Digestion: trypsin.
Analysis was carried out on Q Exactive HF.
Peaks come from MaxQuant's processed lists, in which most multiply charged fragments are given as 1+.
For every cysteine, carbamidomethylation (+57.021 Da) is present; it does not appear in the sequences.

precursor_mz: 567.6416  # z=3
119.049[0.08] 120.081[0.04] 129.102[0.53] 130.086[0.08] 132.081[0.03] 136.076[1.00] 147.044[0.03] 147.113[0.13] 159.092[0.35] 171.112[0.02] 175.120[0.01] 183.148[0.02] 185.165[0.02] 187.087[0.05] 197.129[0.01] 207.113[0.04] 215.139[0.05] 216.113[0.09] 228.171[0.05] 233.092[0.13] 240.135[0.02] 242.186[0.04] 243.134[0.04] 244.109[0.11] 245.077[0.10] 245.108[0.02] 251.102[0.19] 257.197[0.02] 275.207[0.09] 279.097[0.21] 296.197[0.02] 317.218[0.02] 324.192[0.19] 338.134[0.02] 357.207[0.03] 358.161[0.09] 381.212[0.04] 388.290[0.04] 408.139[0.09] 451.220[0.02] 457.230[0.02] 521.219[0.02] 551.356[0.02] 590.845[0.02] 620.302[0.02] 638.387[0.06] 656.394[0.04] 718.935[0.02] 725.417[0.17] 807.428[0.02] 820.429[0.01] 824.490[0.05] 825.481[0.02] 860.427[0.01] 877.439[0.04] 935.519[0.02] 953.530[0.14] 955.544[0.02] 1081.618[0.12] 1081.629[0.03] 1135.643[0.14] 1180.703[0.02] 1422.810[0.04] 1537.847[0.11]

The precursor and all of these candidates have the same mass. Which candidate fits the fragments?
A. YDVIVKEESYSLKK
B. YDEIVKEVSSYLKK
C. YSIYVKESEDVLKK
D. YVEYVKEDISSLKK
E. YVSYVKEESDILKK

The answer is B, YDEIVKEVSSYLKK. Count of matched b and y ions: 8 for A, 18 for B, 5 for C, 4 for D and 4 for E.

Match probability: 0.99
Fragment annotation: 129.102 y1-H2O, 130.086 y1-NH3, 136.076 Y immonium, 147.113 y1, 215.139 int. EI-CO, 228.171 int. VK, 242.186 int. LK, 243.134 int. EI, 245.077 int. DE, 251.102 a2, 257.197 y2-H2O, 275.207 y2, 279.097 b2, 338.134 int. SSY, 358.161 int. DEI, 388.290 y3, 408.139 b3, 451.220 int. SSYL, 457.230 int. DEIV, 521.219 b4, 551.356 y4, 590.845 y10 2+, 620.302 b5, 638.387 y5, 725.417 y6, 824.490 y7, 877.439 b7, 935.519 y8-H2O, 953.530 y8, 1081.629 y9, 1180.703 y10, 1422.810 y12, 1537.847 y13